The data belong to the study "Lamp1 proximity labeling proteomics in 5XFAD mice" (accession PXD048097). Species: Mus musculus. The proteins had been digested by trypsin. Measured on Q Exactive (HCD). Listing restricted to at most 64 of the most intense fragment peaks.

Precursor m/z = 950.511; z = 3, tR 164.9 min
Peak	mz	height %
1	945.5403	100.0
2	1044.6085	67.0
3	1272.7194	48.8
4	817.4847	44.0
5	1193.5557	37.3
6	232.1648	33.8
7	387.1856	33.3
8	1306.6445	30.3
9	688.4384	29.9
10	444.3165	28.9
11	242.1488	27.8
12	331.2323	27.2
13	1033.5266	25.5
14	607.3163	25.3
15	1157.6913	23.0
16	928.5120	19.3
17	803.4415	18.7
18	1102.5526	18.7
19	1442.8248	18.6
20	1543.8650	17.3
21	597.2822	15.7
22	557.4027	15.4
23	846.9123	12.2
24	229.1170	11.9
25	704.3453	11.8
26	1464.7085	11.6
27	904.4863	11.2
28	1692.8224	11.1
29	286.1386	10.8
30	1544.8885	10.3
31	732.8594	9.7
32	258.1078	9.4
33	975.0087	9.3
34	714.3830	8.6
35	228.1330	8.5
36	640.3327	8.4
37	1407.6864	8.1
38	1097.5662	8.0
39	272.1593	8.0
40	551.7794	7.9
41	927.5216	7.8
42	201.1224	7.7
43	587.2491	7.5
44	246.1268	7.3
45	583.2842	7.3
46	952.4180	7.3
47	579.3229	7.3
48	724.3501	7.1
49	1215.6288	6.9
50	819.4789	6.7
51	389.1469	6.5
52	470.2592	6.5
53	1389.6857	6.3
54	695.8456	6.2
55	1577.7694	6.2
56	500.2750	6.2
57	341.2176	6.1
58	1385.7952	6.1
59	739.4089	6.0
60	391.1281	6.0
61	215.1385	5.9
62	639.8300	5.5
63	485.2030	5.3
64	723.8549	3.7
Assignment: no reliable match
Precursor neutral mass: 2848.511 Da